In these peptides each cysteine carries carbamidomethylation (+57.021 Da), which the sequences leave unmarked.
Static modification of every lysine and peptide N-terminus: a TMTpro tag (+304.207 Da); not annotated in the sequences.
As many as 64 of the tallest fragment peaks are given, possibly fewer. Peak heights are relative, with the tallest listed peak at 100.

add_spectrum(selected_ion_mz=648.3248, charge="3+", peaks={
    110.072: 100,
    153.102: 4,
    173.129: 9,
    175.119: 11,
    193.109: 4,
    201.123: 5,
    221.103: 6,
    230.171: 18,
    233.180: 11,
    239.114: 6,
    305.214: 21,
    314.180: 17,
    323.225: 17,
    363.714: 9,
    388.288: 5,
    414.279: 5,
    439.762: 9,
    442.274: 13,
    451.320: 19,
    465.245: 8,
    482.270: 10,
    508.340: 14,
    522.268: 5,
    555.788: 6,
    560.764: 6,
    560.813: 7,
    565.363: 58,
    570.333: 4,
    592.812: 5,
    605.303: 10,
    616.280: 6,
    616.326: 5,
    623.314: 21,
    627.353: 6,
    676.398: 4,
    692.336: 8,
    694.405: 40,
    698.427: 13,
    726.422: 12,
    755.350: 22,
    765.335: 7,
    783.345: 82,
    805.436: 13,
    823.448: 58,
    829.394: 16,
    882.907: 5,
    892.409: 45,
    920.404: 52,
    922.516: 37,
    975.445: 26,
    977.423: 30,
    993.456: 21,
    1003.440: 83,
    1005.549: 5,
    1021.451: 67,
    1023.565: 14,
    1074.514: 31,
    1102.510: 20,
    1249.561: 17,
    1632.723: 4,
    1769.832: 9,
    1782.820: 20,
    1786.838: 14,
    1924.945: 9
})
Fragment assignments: 110.072 = imm H | 173.129 = internal TV-CO | 201.123 = internal TV | 221.103 = internal HT-H2O | 239.114 = internal HT | 305.214 = intact tag | 451.320 = y1 | 465.245 = b1 | 508.340 = y2 | 522.268 = b2 | 560.764 = b7 2+ | 565.363 = y3 | 605.303 = b3-H2O | 616.280 = b8-H2O 2+ | 623.314 = b3 | 676.398 = y4-H2O | 694.405 = y4 | 755.350 = a4 | 765.335 = b4-H2O | 783.345 = b4 | 805.436 = y5-H2O | 823.448 = y5 | 892.409 = a5 | 920.404 = b5 | 922.516 = y6 | 993.456 = a6 | 1003.440 = b6-H2O | 1005.549 = y7-H2O | 1021.451 = b6 | 1023.565 = y7 | 1102.510 = b7-H2O | 1249.561 = b8
Call: CGTCHTVEEGGK (almost certain)
Calculated monoisotopic mass: 1941.9534 Da | Cleavages seen: 11 of 11 | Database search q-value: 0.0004 | From protein: Cytochrome c (LOC103054542, A0A9F2N5D5) | Precursor neutral mass: 1941.953 Da | Order not shown by the fragments: none

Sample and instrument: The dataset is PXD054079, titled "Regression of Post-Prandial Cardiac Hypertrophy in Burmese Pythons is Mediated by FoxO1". Sample origin: Python bivittatus. The sample: material: heart ventricle tissue; mixed: pooled feeding timepoints (TMT multiplex). The digesting enzyme was trypsin. The instrument in this experiment was Q Exactive HF-X. Charge deconvolution was applied to those fragments whose charge was readable.